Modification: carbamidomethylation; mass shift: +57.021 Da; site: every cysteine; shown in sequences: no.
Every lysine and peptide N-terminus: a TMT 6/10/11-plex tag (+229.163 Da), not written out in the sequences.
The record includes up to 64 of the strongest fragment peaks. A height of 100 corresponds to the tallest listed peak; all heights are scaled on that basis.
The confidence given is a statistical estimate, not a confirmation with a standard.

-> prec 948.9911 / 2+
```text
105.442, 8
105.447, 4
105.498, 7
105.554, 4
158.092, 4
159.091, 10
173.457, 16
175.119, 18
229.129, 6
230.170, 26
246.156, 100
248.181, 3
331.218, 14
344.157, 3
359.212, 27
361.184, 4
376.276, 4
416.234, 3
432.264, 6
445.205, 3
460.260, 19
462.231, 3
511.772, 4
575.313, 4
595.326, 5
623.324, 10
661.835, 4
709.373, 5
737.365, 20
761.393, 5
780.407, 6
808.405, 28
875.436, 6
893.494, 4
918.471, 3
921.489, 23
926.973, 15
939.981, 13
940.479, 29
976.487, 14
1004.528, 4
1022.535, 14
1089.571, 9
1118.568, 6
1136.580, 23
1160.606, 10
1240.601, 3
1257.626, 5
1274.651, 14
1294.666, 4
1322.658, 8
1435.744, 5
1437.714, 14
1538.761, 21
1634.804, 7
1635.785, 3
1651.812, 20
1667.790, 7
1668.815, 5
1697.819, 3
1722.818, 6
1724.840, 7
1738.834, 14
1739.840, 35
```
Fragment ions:
mz,ion
175.119,y1 +R
246.156,y2 +A
361.184,y3 +D
462.231,y4 +T
575.313,y5 +L
761.393,y6 +W
875.436,y7 +N
976.487,y8 +T
1089.571,y9 +L
1160.606,y10 +A
1274.651,y11 +N
1437.714,y12 +Y
1538.761,y13 +T
359.212,b1 +E
460.260,b2 +T
623.324,b3 +Y
737.365,b4 +N
808.405,b5 +A
921.489,b6 +L
1022.535,b7 +T
1136.580,b8 +N
1322.658,b9 +W
1435.744,b10 +L
1651.812,b12 +TD
158.092,y1-NH3
229.129,y2-NH3
344.157,y3-NH3
445.205,y4-NH3
1257.626,y11-NH3
1004.528,b7-H2O
1118.568,b8-H2O
1634.804,b12-NH3
331.218,a1
432.264,a2
595.326,a3
709.373,a4
780.407,a5
893.494,a6
1294.666,a9
939.981,parent-H2O++
940.479,parent-NH3++
159.091,Imm-W
230.170,cleaved tag
Best candidate: ETYNALTNWLTDAR, 0.99
PTMs: only the fixed ones
Formula: C81[13C]4H130N21[15N]O27
Precursor error: +5.1 ppm
Share of listed intensity explained: 78%
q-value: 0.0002
Source protein: Ras-related protein Rab-4A (RAB4A, P20338)
Precursor neutral mass: 1895.968 Da

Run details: The sample analysed here came from Homo sapiens. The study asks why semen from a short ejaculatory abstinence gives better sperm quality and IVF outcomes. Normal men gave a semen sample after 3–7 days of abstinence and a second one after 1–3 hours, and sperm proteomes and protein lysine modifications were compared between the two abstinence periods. Sample conditions: material: sperm from semen; clinical group: normal. Cleavage enzyme: trypsin. Mass spectrometer: Orbitrap Fusion. Fragmentation method: HCD.